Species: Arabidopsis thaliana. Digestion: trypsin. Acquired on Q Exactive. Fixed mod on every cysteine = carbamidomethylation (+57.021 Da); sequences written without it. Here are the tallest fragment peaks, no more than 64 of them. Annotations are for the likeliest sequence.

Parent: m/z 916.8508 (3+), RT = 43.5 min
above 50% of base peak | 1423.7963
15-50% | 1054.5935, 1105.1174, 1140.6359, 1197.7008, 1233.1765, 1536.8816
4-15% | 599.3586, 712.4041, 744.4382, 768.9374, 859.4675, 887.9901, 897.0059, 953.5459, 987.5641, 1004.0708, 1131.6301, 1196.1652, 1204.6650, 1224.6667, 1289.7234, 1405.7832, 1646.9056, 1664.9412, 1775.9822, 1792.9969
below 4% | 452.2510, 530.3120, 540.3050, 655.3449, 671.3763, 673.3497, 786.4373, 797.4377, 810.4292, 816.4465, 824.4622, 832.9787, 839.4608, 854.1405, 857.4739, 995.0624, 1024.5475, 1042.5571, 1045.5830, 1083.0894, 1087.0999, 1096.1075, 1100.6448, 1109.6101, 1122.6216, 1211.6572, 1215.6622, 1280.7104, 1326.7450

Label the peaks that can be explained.
y13 (1423.7963) | y21++ (1140.6359) | y20++ (1105.1174) | y23++ (1233.1765) | y19++ (1054.5935) | y14 (1536.8816) | y11 (1197.7008) | y18++ (1004.0708) | y15 (1664.9412) | y17++ (953.5459) | y13++ (712.4041) | y16 (1792.9969) | y23-NH3++ (1224.6667) | y16++ (897.0059) | y22++ (1204.6650) | y21-H2O++ (1131.6301) | y7 (744.4382) | y14++ (768.9374) | y16-H2O++ (887.9901) | y24++ (1289.7234) | y9 (987.5641) | y11++ (599.3586) | y8 (859.4675) | b14-NH3 (1405.7832) | y16-NH3 (1775.9822) | y20-H2O++ (1096.1075) | y15++ (832.9787) | y12 (1326.7450) | y15-NH3++ (824.4622) | y24-H2O++ (1280.7104) | y10 (1100.6448) | y19-H2O++ (1045.5830) | y18-H2O++ (995.0624) | b5-NH3 (452.2510) | y5 (530.3120)

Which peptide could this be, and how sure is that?
GLLGQATTTLQQLPEPIKDTLANGLR (confidence 99%)

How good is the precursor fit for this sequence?
Calc. m/z 916.8467, error +4.5 ppm.

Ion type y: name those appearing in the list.
y5, y7, y8, y9, y10, y11, y12, y13, y14, y15, y16, y17, y18, y19, y20, y21, y22, y23 and y24.

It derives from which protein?
Probable plastid-lipid-associated protein 9, chloroplastic (PAP9, Q9M2P7), residues 228 to 253; the same sequence is also encoded elsewhere (other genes: 2).

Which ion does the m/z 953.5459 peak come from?
The m/z 953.5459 peak is y17++, meaning the last 17 residues (LQQLPEPIKDTLANGLR), charge 2+.